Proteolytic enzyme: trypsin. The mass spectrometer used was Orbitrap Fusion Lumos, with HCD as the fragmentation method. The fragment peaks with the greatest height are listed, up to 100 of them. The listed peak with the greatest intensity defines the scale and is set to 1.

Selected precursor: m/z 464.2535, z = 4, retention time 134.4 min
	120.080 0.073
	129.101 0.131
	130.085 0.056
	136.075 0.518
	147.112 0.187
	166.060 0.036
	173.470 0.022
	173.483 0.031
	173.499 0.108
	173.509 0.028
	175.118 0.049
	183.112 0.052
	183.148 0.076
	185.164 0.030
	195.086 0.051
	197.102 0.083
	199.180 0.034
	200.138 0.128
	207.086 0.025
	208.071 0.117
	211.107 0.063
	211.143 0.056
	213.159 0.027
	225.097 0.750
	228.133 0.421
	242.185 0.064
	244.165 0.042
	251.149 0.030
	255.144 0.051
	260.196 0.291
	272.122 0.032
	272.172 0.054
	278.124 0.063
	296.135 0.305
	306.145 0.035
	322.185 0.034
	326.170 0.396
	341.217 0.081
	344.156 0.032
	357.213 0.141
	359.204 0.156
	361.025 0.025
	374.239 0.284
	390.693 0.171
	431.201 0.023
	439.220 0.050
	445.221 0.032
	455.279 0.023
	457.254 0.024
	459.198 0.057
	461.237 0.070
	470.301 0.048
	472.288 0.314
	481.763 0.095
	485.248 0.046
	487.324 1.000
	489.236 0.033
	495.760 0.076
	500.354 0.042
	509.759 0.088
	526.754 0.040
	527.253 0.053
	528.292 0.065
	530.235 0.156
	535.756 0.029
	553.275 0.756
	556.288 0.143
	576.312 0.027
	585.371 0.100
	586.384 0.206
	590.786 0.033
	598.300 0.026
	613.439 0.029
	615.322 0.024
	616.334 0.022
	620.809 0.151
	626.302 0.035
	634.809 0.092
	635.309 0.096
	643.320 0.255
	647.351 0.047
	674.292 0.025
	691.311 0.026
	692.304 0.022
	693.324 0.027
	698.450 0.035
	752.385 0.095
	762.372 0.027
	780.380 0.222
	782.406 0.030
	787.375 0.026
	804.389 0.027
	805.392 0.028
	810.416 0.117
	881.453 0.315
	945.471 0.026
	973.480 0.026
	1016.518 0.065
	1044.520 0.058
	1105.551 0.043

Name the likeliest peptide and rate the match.
SHAYAIHPLDYVLNLK, confident, 99%

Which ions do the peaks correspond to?
147.112,y1
260.196,y2
374.239,y3
487.324,y4
244.165,y4++
586.384,y5
225.097,b2
296.135,b3
459.198,b4
530.235,b5
643.320,b6
780.380,b7
390.693,b7++
439.220,b8++
495.760,b9++
1105.551,b10
553.275,b10++
634.809,b11++
129.101,y1-H2O
130.085,y1-NH3
242.185,y2-H2O
357.213,y3-NH3
470.301,y4-NH3
207.086,b2-H2O
278.124,b3-H2O
762.372,b7-H2O
197.102,a2
431.201,a4
615.322,a6
752.385,a7
183.148,int(PL-CO)
185.164,int(VL-CO)
200.138,int(LN-CO)
211.143,int(PL)
213.159,int(VL)
228.133,int(LN)
251.149,int(IH)
306.145,int(AYA)
322.185,int(AIH)
326.170,int(PLD)
341.217,int(LNL)
485.248,int(YAIH)
489.236,int(PLDY)
136.075,imm Y
635.309,b11++ isotope
Probable co-eluting peptide: ASGQAFELILSPR (3+, m/z 463.59): y1 175.118, y2 272.172, b4 344.156, y3 359.204, y4 472.288, y5 585.371, b8 804.389